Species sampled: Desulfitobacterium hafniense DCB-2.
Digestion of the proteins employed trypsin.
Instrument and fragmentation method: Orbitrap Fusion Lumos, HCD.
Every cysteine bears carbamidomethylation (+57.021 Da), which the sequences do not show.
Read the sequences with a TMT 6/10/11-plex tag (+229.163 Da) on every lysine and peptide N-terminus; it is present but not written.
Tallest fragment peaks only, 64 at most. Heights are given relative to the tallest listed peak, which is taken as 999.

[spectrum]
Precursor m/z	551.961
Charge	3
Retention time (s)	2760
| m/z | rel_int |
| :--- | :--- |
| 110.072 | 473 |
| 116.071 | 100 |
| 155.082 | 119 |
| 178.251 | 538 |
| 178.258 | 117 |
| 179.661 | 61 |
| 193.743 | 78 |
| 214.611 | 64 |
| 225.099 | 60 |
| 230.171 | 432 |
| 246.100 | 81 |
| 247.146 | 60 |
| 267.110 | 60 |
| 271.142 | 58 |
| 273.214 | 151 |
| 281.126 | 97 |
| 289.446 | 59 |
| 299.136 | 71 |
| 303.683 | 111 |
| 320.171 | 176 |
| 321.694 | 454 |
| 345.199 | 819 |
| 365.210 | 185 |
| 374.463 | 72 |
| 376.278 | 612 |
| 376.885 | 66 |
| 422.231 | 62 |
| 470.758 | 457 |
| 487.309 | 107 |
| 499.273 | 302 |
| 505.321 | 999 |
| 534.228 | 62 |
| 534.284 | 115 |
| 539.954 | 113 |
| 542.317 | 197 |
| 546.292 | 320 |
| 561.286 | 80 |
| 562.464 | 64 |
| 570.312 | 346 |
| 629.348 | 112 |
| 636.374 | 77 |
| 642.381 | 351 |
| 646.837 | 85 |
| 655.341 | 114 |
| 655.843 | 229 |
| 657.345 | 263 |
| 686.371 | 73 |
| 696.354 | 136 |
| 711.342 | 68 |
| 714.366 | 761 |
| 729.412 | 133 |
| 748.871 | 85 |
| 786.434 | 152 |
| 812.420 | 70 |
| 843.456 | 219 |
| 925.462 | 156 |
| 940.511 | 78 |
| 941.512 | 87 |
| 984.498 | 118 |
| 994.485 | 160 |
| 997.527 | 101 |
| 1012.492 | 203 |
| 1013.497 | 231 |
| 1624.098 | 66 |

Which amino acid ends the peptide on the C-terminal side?
The residue is lysine (K).

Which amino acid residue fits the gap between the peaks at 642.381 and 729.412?
With a residue mass of 87.032, serine (S) matches the gap of 87.031.

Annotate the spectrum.
376.278,y1
505.321,y2
642.381,y3
321.694,y3^2
729.412,y4
365.210,y4^2
786.434,y5
843.456,y6
422.231,y6^2
940.511,y7
470.758,y7^2
997.527,y8
655.341,y12^2
345.199,b1
499.273,b3
570.312,b4
657.345,b5
714.366,b6
925.462,b9
1012.492,b10
487.309,y2-H2O
696.354,b6-H2O
994.485,b10-H2O
542.317,a4
629.348,a5
686.371,a6
984.498,a10
155.082,int(PG)
225.099,int(SH)
267.110,int(HE)
299.136,int(SGPG)
110.072,imm. H
230.171,cleaved tag
941.512,y7 M+1
1013.497,b10 M+1

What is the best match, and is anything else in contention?
DPGASGPGGSHEK
Probability correct: 0.99

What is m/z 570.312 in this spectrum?
Peak m/z 570.312 -> b4: the first 4 residues (DPGA), charge 1+.

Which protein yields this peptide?
N-acetylmuramoyl-L-alanine amidase (Dhaf_4484, B8FWI7), residues 367 to 379.

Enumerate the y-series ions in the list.
y1, y2, y3, y4, y5, y6, y7, y8 and y12.